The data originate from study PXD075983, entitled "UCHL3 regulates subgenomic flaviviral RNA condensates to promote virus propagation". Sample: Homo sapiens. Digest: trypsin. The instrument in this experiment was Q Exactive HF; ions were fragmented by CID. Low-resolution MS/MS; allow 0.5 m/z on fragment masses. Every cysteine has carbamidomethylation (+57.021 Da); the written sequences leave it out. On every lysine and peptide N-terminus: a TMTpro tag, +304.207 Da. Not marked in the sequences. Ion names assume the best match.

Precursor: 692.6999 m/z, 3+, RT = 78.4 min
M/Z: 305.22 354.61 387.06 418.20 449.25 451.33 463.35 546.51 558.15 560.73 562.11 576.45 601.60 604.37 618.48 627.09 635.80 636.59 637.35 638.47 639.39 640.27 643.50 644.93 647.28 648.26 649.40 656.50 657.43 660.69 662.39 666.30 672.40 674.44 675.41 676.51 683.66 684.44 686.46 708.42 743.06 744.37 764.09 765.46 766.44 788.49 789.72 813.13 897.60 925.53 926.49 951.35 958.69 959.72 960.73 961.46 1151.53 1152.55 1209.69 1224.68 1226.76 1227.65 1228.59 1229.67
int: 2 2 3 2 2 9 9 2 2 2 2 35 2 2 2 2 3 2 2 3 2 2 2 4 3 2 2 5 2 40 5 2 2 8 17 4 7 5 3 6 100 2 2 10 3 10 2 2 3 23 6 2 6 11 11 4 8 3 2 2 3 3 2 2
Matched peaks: 451.33 -> y1 +K, 708.42 -> y3 +PC, 765.46 -> y4 +G, 1151.53 -> y7 +PEC, 644.93 -> y8(2+) +H, 418.20 -> b1 +L, 675.41 -> b3 +QE, 788.49 -> b4 +I, 656.50 -> b8(2+), 635.80 -> y8-18(2+), 897.60 -> a5, 463.35 -> b5(2+) or y5(2+), 576.45 -> y7(2+) or b7(2+), 925.53 -> b5 or y5, 676.51 -> b3 M+1, 766.44 -> y4 M+1, 1152.55 -> y7 M+1
Possible identities:
* LQEIHPECGPCK [99%]
PTMs: only the fixed ones
Formula: C77[13C]14H148N20[15N]4O26S2
Precursor error: -0.5 ppm
Share of listed intensity explained: 36%
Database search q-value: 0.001
Protein match: General transcription factor 3C polypeptide 1 (GTF3C1, Q12789)
Taxon: Homo sapiens
Order not shown by the fragments: Q2-E3, P6-C8, P10-C11